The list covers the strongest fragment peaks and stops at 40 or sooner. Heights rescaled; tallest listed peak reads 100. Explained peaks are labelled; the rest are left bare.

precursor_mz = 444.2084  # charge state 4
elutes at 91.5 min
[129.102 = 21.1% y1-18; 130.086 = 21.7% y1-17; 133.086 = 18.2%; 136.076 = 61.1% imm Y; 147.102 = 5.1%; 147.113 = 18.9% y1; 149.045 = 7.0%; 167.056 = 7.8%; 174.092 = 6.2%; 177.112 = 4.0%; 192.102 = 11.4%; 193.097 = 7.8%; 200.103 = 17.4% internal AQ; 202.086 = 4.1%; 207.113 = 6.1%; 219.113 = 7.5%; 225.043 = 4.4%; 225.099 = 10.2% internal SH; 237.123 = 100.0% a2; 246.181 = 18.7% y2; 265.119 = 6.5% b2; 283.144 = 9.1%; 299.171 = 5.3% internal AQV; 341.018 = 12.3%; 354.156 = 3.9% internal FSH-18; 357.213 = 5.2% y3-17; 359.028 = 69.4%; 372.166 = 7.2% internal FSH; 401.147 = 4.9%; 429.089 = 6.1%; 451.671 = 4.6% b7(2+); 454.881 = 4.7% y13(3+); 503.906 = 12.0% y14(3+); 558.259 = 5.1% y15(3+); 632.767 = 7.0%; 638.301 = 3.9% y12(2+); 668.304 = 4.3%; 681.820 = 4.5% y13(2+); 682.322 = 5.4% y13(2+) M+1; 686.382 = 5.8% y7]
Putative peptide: TYFSHIDVSPGSAQVK and a calcium ion in place of two protons (+37.947 Da), position not fixed by the fragments, 0.90

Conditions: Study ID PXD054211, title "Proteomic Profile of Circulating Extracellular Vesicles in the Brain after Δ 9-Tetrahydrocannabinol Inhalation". Source species: Rattus norvegicus. Experimental condition: strain: Wistar; material: cerebrospinal fluid extracellular vesicles; extract: size-exclusion EV isolation, RIPA lysis, tryptic digest. Protease: trypsin. MS/MS acquired on Q Exactive HF-X.